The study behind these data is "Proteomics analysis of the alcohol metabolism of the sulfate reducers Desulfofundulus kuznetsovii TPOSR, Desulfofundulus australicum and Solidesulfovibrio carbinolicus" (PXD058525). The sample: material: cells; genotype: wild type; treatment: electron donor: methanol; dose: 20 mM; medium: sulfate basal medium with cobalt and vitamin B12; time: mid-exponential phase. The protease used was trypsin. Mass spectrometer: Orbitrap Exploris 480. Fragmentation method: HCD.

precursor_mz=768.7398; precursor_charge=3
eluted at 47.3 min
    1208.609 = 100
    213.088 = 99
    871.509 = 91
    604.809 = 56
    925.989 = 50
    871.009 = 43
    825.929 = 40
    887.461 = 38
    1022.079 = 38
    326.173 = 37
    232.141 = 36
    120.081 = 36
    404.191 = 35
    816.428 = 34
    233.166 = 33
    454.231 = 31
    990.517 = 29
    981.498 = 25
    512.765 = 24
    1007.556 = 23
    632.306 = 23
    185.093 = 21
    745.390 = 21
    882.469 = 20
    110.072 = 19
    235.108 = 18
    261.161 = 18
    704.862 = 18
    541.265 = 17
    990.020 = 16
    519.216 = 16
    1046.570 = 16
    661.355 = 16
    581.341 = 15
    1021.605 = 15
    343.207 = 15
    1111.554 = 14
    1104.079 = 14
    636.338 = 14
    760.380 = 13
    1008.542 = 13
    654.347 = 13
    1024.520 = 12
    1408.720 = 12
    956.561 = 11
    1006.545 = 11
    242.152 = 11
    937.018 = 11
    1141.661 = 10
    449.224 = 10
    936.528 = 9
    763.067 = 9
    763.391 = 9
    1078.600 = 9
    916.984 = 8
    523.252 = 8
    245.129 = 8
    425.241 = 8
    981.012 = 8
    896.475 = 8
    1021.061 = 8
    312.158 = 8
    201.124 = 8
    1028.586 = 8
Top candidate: PDIQSLLESLPSHAALLDGDGR, 0.99
Modified residues: none | Formula: C99H162N28O35 | Explained intensity: 67% | Bonds covered: 18 of 21 | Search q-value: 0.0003 | Measured neutral mass: 2303.198 Da
Fragment annotation:
y2: 232.141
y4: 404.191
y5: 519.216
y6: 632.306
y7: 745.390
y8: 816.428
y9: 887.461
y10: 1024.520
y10^2: 512.765
y11: 1111.554
y12: 1208.609
y12^2: 604.809
y13^2: 661.355
y14: 1408.720
y14^2: 704.862
y16^2: 825.929
y17^2: 882.469
y18^2: 925.989
y19^2: 990.020
y20^2: 1046.570
y21^2: 1104.079
b2: 213.088
b3: 326.173
b4: 454.231
b5: 541.265
b6: 654.347
b8: 896.475
y15-H2O^2: 760.380
y18-H2O^2: 916.984
y19-H2O^2: 981.012
y19-NH3^2: 981.498
b5-H2O: 523.252
b6-H2O: 636.338
a2: 185.093
prec-NH3^3: 763.067
internal SL: 201.124
internal IQ: 242.152
Imm-H: 110.072
y19^2 13C: 990.517